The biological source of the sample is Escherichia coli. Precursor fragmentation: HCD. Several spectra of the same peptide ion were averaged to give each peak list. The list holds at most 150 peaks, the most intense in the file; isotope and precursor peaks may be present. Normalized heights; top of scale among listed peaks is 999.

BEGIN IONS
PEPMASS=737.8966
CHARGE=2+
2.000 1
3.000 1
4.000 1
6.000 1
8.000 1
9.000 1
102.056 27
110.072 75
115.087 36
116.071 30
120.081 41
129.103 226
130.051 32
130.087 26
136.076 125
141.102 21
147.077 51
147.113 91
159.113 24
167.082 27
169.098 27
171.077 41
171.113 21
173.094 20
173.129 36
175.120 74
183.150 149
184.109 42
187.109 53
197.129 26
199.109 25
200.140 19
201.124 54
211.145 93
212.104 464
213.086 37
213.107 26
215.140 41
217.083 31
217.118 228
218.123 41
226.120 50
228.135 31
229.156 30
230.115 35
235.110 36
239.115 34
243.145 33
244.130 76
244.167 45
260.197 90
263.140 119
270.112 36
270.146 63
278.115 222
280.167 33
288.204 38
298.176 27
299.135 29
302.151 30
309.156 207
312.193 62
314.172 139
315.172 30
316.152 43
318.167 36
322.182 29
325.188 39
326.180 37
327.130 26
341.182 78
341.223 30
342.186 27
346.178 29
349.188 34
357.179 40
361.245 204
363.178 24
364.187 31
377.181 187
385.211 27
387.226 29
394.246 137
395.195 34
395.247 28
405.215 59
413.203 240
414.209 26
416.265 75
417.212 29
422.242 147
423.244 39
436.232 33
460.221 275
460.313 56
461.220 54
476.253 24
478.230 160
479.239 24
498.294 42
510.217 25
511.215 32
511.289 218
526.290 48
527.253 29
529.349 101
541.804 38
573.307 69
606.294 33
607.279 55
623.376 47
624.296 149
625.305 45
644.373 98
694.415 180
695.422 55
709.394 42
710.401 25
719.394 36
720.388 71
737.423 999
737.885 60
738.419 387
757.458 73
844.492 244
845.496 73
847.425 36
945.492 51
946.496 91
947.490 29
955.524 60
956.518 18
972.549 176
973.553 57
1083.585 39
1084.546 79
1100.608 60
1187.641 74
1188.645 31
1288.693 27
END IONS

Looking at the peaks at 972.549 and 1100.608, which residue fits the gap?
A gap of 128.059 fits glutamine (Q), residue mass 128.059.

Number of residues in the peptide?
The peptide is 13 residues long.

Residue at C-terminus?
Arginine, written R.

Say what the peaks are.
y1 +R at 175.120, y3 +Q[Methyl]V at 416.265, y4 +I at 529.349, y5 +D at 644.373, y6 +L at 757.458, y7 +S at 844.492, y8 +Q at 972.549, y9 +Q at 1100.608, y10 +S at 1187.641, y11 +T at 1288.693, b2 +VS at 187.109, y8-NH3 at 955.524, y9-NH3 at 1083.585, y9-H2O²⁺ at 541.804, b2-H2O at 169.098, b3-H2O at 270.146, b4-H2O at 357.179, a2 at 159.113, y7 13C at 845.496, y8-NH3 13C at 956.518, y8 13C at 973.553, y10 13C at 1188.645

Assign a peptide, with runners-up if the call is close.
VSTSQQSLDIQ[Methyl]VR
ID confidence: firm, 99%